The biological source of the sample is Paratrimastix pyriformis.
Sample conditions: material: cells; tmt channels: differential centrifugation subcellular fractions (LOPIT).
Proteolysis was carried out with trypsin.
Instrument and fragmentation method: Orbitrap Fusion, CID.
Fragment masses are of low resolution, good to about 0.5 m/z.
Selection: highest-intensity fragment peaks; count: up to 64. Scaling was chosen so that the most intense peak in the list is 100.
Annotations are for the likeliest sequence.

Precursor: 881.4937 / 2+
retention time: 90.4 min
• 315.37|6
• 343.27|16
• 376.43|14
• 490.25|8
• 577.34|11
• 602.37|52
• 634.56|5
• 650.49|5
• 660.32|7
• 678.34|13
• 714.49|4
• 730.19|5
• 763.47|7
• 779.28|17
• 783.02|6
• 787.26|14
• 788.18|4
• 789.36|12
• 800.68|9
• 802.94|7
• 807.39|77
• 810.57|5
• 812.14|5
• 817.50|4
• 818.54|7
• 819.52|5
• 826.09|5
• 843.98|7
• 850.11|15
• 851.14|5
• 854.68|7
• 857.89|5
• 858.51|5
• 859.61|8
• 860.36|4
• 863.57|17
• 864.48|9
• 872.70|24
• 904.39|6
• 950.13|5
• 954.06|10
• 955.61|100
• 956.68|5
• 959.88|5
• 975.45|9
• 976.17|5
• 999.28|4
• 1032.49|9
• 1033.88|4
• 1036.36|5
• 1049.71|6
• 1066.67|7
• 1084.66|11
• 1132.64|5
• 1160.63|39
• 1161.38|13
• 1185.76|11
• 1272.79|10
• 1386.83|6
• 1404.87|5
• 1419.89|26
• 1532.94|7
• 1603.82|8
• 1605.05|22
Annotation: a1 at 315.37 | b1 at 343.27 | y1 at 376.43 | b2 at 490.25 | b3 at 577.34 | y3 at 602.37 | a4 at 650.49 | b4-H2O at 660.32 | b4 at 678.34 | a5 at 779.28 | y5 at 787.26 | y5 13C at 788.18 | b5-H2O at 789.36 | b5 at 807.39 | y6 at 858.51 | precursor-H2O++ at 872.70 | b6 at 904.39 | y7 at 955.61 | y7 13C at 956.68 | b7 at 975.45 | b8 at 1032.49 | y8-H2O at 1066.67 | y8 at 1084.66 | a9 at 1132.64 | b9 at 1160.63 | y9 at 1185.76 | y10 at 1272.79 | b11 at 1386.83 | y11 at 1419.89
Candidates, best first:
#1 (+229.16)-IFSTEPAGQPEK(+229.16) - 99%
Modified residues: a TMT 6/10/11-plex tag on the N-terminus and a TMT 6/10/11-plex tag on K12
Formula: C74[13C]8H130N16[15N]2O24
Calculated mass: 1760.9714 Da
Error: +0.8 ppm
Share of listed intensity explained: 68%
Bonds covered: 10 of 11
Protein: Uncharacterized protein (PAPYR_8679, A0ABQ8UFI6)
Location: 67-78
Taxon: Paratrimastix pyriformis
Order taken from the database: P10-E11